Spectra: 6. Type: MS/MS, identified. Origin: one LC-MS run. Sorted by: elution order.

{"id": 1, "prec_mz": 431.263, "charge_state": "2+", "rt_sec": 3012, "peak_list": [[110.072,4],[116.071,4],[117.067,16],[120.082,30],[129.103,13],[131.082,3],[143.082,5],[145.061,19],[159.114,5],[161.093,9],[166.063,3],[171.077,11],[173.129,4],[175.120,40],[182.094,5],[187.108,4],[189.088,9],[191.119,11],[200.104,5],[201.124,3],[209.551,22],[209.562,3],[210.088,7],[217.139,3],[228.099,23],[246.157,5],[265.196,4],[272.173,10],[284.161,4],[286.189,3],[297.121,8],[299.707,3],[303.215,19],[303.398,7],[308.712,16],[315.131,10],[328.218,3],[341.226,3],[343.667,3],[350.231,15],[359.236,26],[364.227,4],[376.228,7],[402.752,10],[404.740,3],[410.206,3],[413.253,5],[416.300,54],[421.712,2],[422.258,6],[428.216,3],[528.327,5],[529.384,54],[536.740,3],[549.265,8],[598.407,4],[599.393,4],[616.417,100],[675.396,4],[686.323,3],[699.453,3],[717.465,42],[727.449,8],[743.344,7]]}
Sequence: GSTSLLKR (firm, 99%)
Monoisotopic mass: 860.5080 Da
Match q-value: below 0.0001
From protein: NADH dehydrogenase [ubiquinone] 1 alpha subcomplex subunit 3 (NdufA3, Q9W380)
Neutral mass: 860.511 Da
Fragment matches: 616.417 [y5]; 416.300 [y3]; 529.384 [y4]; 717.465 [y6]; 175.120 [y1]; 359.236 [y6^2]; 228.099 [b3-18]; 303.215 [y2]; 145.061 [b2]; 308.712 [y5^2]; 117.067 [a2]; 350.231 [y6-18^2]; 171.077 [internal-ST-18]; 315.131 [b4-18]; 402.752 [y7^2]; 189.088 [internal-ST]; 161.093 [internal-ST-28]; 422.258 [precursor-18^2]; 265.196 [y4^2]; 173.129 [internal-SL-28]; 598.407 [y5-18]; 599.393 [y5-17]; 201.124 [internal-SL]; 428.216 [b5-18]; 286.189 [y2-17]; 699.453 [y6-18]; 299.707 [y5-18^2]

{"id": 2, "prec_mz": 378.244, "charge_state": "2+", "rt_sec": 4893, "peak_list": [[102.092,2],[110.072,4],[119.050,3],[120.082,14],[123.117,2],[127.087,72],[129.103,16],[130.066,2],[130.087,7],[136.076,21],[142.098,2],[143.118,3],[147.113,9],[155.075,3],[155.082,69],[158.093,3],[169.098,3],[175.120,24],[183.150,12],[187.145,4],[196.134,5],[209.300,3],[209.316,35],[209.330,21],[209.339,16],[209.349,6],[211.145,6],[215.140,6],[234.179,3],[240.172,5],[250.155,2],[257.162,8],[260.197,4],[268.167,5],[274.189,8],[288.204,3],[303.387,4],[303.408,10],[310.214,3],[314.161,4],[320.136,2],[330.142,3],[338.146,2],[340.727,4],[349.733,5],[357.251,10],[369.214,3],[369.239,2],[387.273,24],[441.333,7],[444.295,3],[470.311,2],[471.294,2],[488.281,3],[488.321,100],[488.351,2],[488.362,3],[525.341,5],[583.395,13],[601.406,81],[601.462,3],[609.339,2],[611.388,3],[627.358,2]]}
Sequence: GPLTLVR (firm, 99%)
Monoisotopic mass: 754.4701 Da
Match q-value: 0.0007
Neutral mass: 754.473 Da
Fragment matches: 488.321 [y4]; 601.406 [y5]; 127.087 [a2]; 155.082 [b2]; 387.273 [y3]; 175.120 [y1]; 583.395 [y5-18]; 183.150 [internal-PL-28]; 274.189 [y2]; 257.162 [y2-17]; 211.145 [internal-PL]; 215.140 [internal-LT]; 268.167 [b3]; 240.172 [a3]; 349.733 [y6^2]; 187.145 [internal-LT-28]; 340.727 [y6-18^2]; 158.093 [y1-17]; 369.214 [b4]; 250.155 [b3-18]; 470.311 [y4-18]; 369.239 [precursor-18^2]; 471.294 [y4-17]

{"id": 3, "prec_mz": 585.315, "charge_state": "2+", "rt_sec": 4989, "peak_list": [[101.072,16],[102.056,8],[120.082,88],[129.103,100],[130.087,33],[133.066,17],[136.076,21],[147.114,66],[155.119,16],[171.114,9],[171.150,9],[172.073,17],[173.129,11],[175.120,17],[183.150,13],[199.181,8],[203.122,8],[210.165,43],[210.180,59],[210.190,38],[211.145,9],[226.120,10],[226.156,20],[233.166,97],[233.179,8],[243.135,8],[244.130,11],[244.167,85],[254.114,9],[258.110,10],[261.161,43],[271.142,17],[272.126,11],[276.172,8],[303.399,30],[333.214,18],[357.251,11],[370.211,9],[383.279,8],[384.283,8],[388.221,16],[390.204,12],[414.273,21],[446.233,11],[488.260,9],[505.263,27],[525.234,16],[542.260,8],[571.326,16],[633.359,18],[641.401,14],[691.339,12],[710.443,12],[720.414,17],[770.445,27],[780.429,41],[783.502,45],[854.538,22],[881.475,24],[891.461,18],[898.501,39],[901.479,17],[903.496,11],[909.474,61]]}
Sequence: FLEFKGDSVK (firm, 99%)
Monoisotopic mass: 1168.6128 Da
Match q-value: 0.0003
Neutral mass: 1168.615 Da
Fragment matches: 129.103 [y1-18]; 233.166 [a2]; 120.082 [immonium F]; 147.114 [y1]; 909.474 [y8]; 261.161 [b2]; 780.429 [y7]; 130.087 [y1-17]; 505.263 [y5]; 633.359 [y6]; 891.461 [y8-18]; 333.214 [y3]; 390.204 [b3]; 244.130 [y5-18^2]; 446.233 [y8-18^2]; 102.056 [immonium E]

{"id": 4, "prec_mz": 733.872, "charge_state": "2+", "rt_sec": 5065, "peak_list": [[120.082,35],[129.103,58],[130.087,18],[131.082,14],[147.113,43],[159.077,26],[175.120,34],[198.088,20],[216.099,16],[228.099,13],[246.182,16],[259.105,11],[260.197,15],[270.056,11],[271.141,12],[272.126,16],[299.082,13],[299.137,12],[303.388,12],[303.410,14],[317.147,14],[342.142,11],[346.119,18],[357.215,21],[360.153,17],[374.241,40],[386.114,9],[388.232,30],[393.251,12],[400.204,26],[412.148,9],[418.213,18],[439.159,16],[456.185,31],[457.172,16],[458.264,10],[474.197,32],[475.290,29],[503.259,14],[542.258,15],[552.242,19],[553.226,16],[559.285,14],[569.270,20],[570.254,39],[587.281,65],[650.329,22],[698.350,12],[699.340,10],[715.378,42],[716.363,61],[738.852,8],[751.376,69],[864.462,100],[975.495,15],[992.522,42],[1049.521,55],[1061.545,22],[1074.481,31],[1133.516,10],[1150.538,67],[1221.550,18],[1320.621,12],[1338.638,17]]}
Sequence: KGMTPEEATEFVK (good, 90%)
Monoisotopic mass: 1465.7123 Da
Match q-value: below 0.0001
From protein: SD19268p (Dmel\CG8778, A1Z934)
Neutral mass: 1465.729 Da
Fragment matches: 129.103 [y1-18]; 1049.521 [y9]; 147.113 [y1]; 120.082 [immonium F]; 1074.481 [b10]; 400.204 [b4-18]; 1221.550 [b11]; 130.087 [y1-17]; 418.213 [b4]; 1338.638 [y12]; 246.182 [y2]; 393.251 [y3]; 1320.621 [b12]

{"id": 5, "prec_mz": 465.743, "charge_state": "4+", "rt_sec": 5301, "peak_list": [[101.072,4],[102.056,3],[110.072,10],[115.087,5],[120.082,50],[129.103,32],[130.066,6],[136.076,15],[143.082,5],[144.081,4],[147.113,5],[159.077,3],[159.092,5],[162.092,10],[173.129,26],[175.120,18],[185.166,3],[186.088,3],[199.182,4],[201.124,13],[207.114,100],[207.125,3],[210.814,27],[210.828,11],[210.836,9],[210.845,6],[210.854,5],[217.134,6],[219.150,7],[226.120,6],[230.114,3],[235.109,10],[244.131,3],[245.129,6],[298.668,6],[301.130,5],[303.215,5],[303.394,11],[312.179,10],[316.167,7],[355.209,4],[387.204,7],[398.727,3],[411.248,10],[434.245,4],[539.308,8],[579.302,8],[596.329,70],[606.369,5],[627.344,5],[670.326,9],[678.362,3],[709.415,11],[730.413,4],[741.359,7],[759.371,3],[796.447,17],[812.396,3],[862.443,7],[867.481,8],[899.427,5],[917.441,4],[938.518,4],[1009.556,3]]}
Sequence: SFEDKPFAAASIGQVHR (firm, 99%)
Monoisotopic mass: 1858.9326 Da
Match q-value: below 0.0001
From protein: Coenzyme Q8 (Coq8, Q9VYI6)
Neutral mass: 1858.943 Da
Fragment matches: 207.114 [a2]; 596.329 [y5]; 120.082 [immonium F]; 173.129 [internal-SI-28]; 175.120 [y1]; 796.447 [y7]; 201.124 [internal-SI]; 709.415 [y6]; 411.248 [y3]; 110.072 [immonium H]; 312.179 [y2]; 235.109 [b2]; 539.308 [y4]; 867.481 [y8]; 579.302 [y5-17]; 316.167 [internal-PFA]; 387.204 [internal-PFAA]; 217.134 [internal-PF-28]; 298.668 [y5^2]; 245.129 [internal-PF]; 627.344 [y12^2]; 143.082 [internal-AA]; 115.087 [internal-AA-28]; 101.072 [immonium Q]; 938.518 [y9]; 355.209 [y6^2]; 434.245 [y8^2]; 398.727 [y7^2]; 102.056 [immonium E]; 186.088 [internal-GQ]; 1009.556 [y10]; 230.114 [internal-AAS]; 244.131 [internal-DK]; 159.077 [internal-AS]

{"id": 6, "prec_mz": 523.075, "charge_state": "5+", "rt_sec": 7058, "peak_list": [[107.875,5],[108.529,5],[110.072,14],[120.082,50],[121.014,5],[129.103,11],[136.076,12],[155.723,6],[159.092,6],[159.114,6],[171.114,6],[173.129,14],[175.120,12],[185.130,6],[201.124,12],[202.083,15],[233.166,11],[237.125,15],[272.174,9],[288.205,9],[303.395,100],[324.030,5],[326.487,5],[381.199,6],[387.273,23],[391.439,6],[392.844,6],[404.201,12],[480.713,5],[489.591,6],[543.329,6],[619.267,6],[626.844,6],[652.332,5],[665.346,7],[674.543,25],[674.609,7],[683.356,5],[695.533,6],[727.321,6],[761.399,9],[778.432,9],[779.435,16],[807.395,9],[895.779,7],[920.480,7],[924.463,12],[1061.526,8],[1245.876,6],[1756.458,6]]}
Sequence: SLHNHAFIFTPTALHYC[+57.0215]DVVIR (good, 90%)
Monoisotopic mass: 2610.3165 Da
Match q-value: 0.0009
Neutral mass: 2610.339 Da
Fragment matches: 120.082 [immonium F]; 387.273 [y3]; 110.072 [immonium H]; 173.129 [a2]; 175.120 [y1]; 136.076 [immonium Y]; 201.124 [b2]; 924.463 [y7]; 404.201 [b7^2]; 807.395 [b7]; 761.399 [y6]; 288.205 [y2]; 1061.526 [y8]; 920.480 [b8]; 665.346 [y11-17^2]; 381.199 [y6^2]; 683.356 [internal-PTALHY]

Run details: Species of origin: Drosophila melanogaster. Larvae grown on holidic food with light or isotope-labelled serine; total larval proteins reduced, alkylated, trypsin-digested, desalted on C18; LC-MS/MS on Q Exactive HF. Proteins were digested with trypsin. Tandem mass spectra were obtained by HCD.